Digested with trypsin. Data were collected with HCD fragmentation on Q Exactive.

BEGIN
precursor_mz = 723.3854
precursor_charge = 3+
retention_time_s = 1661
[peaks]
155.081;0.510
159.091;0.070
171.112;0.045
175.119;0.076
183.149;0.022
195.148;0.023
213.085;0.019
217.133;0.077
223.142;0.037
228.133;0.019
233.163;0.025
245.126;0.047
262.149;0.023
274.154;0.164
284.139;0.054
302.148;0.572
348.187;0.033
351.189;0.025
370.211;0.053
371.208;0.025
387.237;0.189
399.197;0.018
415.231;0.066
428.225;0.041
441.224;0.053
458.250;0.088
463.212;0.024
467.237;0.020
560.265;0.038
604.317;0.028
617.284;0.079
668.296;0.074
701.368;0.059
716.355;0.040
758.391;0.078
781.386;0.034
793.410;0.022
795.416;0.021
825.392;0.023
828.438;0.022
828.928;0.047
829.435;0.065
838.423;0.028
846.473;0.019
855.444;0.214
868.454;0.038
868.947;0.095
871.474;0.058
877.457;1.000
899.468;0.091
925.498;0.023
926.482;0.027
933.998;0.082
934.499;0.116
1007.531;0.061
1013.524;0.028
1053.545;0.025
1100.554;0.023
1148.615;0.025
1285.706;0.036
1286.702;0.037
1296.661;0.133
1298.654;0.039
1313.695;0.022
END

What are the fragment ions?
175.119 [y_1 +R], 262.149 [y_2 +S], 274.154 [y_4 2+ +WV], 604.317 [y_5 +G], 701.368 [y_6 +P], 351.189 [y_6 2+], 758.391 [y_7 +G], 855.444 [y_8 +P], 428.225 [y_8 2+], 926.482 [y_9 +A], 1100.554 [y_11 +SS], 1296.661 [y_13 +PV], 828.928 [y_16 2+ +GFR], 877.457 [y_17 2+ +P], 933.998 [y_18 2+ +L], 1007.531 [y_19 2+ +F], 155.081 [b_2 +GP], 302.148 [b_3 +F], 415.231 [b_4 +L], 1313.695 [b_13], 245.126 [y_2-NH3], 838.423 [y_8-NH3], 868.454 [y_17-H2O 2+], 868.947 [y_17-NH3 2+], 284.139 [b_3-H2O], 387.237 [a_4], 1285.706 [a_13], 458.250 [internal PGFR], 159.091 [immonium W], 829.435 [y_16 2+ iso1], 934.499 [y_18 2+ iso1], 1286.702 [a_13 iso1]

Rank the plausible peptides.
GPFLPGFRPVSSAPGPGWVSR [firm]

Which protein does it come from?
4-hydroxyphenylpyruvate dioxygenase-like protein (HPDL, Q96IR7), residues 140 to 160.